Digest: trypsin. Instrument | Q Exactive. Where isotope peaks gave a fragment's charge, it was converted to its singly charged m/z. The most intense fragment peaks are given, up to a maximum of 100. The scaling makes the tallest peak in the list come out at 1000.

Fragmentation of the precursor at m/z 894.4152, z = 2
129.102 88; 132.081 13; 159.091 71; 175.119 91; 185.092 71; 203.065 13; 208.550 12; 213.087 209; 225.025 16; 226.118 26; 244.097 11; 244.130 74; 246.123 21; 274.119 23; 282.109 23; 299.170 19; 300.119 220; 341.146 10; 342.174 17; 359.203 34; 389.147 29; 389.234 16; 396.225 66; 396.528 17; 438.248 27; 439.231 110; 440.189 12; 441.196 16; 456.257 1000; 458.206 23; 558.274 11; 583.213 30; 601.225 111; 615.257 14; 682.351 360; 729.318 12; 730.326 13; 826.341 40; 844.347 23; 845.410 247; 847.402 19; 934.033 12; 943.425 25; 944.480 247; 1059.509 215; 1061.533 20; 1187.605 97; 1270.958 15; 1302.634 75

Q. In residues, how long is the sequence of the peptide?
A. Its length is 15 residues.

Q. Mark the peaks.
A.
159.091 → immonium W
175.119 → y1
185.092 → a2
203.065 → int(DS)
213.087 → b2
244.130 → int(DK)
246.123 → int(SW-CO)
274.119 → int(SW)
282.109 → b3-H2O
300.119 → b3
342.174 → y3-NH3
359.203 → y3
389.147 → int(DSW)
438.248 → y4-H2O
439.231 → y4-NH3
456.257 → y4
583.213 → b5-H2O
601.225 → b5
682.351 → y6
729.318 → b6
826.341 → b7-H2O
844.347 → b7
845.410 → y7
944.480 → y8
1059.509 → y9
1187.605 → y10
1302.634 → y11

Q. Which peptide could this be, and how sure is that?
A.
* PDSWDKDVYPEPPSR	99%

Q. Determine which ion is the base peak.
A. You are looking at y4 at m/z 456.257, which corresponds to the last 4 residues (PPSR), charge 1+.

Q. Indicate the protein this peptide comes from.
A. NADH dehydrogenase [ubiquinone] 1 beta subcomplex subunit 10 (Ndufb10, Q9DCS9), residues 2 to 16.

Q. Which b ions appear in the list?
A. b2, b3, b5, b6 and b7.